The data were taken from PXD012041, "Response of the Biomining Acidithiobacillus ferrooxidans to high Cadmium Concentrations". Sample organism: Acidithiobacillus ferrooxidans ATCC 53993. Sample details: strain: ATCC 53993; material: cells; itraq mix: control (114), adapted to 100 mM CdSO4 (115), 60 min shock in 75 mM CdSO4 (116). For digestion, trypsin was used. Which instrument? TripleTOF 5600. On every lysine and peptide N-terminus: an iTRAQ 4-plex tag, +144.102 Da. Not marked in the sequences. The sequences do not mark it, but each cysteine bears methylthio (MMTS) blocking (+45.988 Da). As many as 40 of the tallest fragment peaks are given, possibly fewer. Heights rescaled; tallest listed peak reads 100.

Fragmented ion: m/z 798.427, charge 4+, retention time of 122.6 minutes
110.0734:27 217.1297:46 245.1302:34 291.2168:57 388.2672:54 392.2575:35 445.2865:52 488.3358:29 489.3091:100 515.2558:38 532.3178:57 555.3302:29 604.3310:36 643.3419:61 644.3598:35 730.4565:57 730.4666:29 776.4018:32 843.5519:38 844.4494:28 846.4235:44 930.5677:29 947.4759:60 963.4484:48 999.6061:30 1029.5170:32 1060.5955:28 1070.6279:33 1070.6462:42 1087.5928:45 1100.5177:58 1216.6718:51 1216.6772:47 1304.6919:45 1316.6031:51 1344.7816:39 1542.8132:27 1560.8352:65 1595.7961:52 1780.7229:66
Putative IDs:
  AKIELSSAQQTDVNLPFITADQSGPK	confident, 99%
Monoisotopic mass: 3189.7247 Da
Measured neutral mass: 3189.679 Da
Annotated peaks: y1 (291.2168); y2 (388.2672); y3 (445.2865); b2 (488.3358); y4 (532.3178); y10 2+ (604.3310); y5-NH3 (643.3419); b4 (730.4666); b5 (843.5519); b6 (930.5677); y8 (947.4759); b7-H2O (999.6061); y9 (1060.5955); b8-H2O (1070.6462); y11 (1304.6919); b10 (1344.7816); b12-H2O (1542.8132); b12 (1560.8352)